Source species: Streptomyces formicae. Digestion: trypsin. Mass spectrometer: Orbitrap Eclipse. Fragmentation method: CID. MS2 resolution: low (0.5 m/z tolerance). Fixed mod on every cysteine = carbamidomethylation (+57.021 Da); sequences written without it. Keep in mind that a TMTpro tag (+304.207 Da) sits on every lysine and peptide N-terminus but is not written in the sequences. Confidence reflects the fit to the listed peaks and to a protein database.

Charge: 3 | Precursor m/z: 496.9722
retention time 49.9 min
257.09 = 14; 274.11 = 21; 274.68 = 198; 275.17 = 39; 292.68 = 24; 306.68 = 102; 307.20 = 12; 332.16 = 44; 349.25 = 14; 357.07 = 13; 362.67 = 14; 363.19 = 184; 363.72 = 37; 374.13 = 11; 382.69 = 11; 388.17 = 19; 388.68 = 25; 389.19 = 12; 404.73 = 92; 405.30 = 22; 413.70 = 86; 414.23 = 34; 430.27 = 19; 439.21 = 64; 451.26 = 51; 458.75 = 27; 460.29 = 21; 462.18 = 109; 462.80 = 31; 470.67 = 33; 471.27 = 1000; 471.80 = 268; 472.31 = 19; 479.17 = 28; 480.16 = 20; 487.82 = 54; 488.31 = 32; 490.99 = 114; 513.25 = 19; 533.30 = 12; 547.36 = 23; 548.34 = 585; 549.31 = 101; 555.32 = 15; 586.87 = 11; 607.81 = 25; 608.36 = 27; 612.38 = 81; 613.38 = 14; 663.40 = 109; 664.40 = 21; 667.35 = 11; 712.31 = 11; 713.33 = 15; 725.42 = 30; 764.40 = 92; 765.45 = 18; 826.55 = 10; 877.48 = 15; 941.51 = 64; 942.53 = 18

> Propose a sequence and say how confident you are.
HAVLTDPK (confidence 99%)

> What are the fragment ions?
* 471.27 = b6 2+
* 548.34 = y2
* 274.68 = y2 2+
* 363.19 = b4 2+
* 490.99 = p-H2O 3+
* 462.18 = b6-H2O 2+
* 663.40 = y3
* 306.68 = b3 2+
* 549.31 = y2 isotope
* 764.40 = y4
* 404.73 = b5-H2O 2+
* 413.70 = b5 2+
* 612.38 = b3
* 941.51 = b6
* 439.21 = y5 2+
* 451.26 = y1
* 332.16 = y3 2+
* 725.42 = b4
* 664.40 = y3 isotope
* 765.45 = y4 isotope
* 942.53 = b6 isotope
* 877.48 = y5
* 613.38 = b3 isotope

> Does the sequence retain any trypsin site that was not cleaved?
It has none.

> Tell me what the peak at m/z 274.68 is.
The ion y2 2+ gives the peak at m/z 274.68; it corresponds to the last 2 residues (PK), charge 2+.